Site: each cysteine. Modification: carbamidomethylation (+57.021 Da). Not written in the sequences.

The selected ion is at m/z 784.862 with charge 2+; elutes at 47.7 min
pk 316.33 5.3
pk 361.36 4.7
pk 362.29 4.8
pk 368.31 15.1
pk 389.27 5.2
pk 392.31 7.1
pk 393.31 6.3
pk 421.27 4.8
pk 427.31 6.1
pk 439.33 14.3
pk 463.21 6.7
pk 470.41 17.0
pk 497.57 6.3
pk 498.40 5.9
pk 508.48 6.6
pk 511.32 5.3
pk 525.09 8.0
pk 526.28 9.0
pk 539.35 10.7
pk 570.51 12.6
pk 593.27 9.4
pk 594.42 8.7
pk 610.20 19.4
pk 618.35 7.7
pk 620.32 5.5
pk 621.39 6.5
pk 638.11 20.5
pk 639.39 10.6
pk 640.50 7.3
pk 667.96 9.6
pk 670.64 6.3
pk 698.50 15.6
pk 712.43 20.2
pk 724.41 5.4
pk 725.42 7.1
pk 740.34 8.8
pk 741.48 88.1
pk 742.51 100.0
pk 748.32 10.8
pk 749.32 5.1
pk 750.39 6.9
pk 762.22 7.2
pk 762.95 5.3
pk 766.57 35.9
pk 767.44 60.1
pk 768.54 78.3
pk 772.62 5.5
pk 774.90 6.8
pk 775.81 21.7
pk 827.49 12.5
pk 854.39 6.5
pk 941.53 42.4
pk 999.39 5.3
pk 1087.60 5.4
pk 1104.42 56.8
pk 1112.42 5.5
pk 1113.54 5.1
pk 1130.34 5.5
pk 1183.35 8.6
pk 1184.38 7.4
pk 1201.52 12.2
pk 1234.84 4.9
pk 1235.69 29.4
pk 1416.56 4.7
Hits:
* FSVMYNEQMASQK[Label:13C(6)] (near certain, 99%)
Mods: a heavy SILAC label on K13
Chemical formula: C61[13C]6H103N17O22S2
Backbone bonds with an ion: 10 of 12
From protein: UbiE1 (Tmt1a, Q1XG79)
Protein's organism: Mus musculus
Annotation:
mz,ion
316.33,b3-H2O
368.31,y3
421.27,y4-H2O
439.33,y4
570.51,y5
610.20,b5-H2O
618.35,y10 2+
667.96,y11 2+
698.50,y6
724.41,b6-H2O
725.42,b6-NH3
742.51,b6
775.81,p-H2O 2+
827.49,y7
854.39,b7-NH3
941.53,y8
999.39,b8
1087.60,y9-NH3
1104.42,y9
1112.42,b9-H2O
1201.52,b10
1235.69,y10
1416.56,b12

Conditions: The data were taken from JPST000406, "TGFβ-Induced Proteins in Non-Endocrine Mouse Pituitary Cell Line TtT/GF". The sample was obtained from Mus musculus. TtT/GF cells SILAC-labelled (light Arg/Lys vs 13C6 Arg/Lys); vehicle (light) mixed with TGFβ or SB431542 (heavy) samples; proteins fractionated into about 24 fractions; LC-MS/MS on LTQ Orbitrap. The sample: strain: TtT/GF; material: cultured cells; silac mix: vehicle (light) and SB431542 TGFβ receptor I inhibitor (heavy); fraction: fraction 10. Proteins were subjected to digestion with trypsin. The data come from LTQ Orbitrap. Fragment tolerance: 0.5 m/z.